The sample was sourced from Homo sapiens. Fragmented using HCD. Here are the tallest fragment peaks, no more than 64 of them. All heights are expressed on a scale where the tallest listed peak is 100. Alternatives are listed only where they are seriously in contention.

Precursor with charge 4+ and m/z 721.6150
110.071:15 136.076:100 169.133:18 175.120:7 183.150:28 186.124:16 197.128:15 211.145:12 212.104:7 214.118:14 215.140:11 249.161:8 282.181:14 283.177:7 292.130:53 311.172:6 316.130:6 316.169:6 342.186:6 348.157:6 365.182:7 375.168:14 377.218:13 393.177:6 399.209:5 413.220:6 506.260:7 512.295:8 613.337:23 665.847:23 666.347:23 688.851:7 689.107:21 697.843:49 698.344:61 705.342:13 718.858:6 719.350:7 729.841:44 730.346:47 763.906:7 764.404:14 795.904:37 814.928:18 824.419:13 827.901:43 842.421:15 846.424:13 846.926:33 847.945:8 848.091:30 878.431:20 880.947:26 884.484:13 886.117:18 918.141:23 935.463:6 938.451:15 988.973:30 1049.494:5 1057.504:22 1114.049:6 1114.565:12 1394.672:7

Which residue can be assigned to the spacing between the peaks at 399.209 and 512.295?
The two peaks differ by 113.086; this matches leucine or isoleucine (L/I), residue mass 113.084.

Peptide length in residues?
27 residues in total.

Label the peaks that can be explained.
175.120 is y1 +R | 399.209 is y3 +SH | 512.295 is y4 +I | 613.337 is y5 +T | 884.484 is y8 +ATV | 880.947 is y17(2+) | 938.451 is y18(2+) +D | 988.973 is y19(2+) +T | 1057.504 is y20(2+) +H | 705.342 is y20(3+) | 1114.049 is y21(2+) +L | 824.419 is y23(3+) +ML | 848.091 is y24(3+) +A | 918.141 is y26(3+) +PI | 688.851 is y26(4+) | 342.186 is b3 +MPI | 413.220 is b4 +A | 212.104 is internal PGG | 282.181 is internal PIA | 316.169 is internal IAM | 110.071 is imm. H | 689.107 is y26(4+) M+1

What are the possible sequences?
MPIAMLLHTDGAHERPGGDATVTISHR (near certain, 99%)